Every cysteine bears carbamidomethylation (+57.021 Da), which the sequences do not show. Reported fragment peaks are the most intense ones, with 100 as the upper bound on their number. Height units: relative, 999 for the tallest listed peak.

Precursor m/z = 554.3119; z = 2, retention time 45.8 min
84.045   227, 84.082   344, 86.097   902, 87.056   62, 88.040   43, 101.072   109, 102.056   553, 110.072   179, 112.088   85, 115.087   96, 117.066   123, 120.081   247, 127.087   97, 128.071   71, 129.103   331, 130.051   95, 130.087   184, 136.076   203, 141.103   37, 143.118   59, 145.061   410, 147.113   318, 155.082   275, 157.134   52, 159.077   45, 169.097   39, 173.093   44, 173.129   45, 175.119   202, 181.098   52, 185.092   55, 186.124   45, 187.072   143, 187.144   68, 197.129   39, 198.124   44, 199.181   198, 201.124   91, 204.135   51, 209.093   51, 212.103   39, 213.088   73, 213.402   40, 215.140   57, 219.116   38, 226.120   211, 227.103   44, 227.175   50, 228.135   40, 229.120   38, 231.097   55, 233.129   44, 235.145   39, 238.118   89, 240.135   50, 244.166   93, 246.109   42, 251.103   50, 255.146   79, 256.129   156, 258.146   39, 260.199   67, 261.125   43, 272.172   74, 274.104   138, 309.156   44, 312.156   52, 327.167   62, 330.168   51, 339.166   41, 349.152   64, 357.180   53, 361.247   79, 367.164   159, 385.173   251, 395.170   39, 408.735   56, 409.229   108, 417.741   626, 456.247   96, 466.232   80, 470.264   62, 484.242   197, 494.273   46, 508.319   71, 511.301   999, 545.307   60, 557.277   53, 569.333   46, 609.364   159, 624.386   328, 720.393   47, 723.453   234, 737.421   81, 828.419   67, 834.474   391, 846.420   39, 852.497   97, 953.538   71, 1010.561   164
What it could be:
- PGTEVIPAAPR (0.99)
Modifications: none | Backbone bonds with an ion: 8 of 10 | Taxon: Homo sapiens | Observed mass: 1106.609 Da
Explained peaks: immonium E-H2O (84.045), immonium L/I (86.097), immonium E (102.056), immonium R-NH3 (112.088), a2 (127.087), internal PA-CO (141.103), b2 (155.082), internal GT (159.077), internal PA (169.097), y1 (175.119), internal EV-CO (201.124), internal TE-H2O (213.088), a3 (228.135), internal EV (229.120), internal TE (231.097), b3-H2O (238.118), internal PAA (240.135), y2-NH3 (255.146), b3 (256.129), y2 (272.172), internal TEV-H2O (312.156), internal TEV (330.168), a4 (357.180), b4-H2O (367.164), b4 (385.173), a5 (456.247), b5-H2O (466.232), b5 (484.242), y5-NH3 (494.273), y5 (511.301), precursor-H2O²⁺ (545.307), y6 (624.386), y7 (723.453), y8 (852.497), y9 (953.538), y10 (1010.561)

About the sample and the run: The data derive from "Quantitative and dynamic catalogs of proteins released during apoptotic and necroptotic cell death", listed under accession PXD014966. Source organism: Homo sapiens. Peptides were generated by digestion with trypsin. Note that fragmentation was by HCD.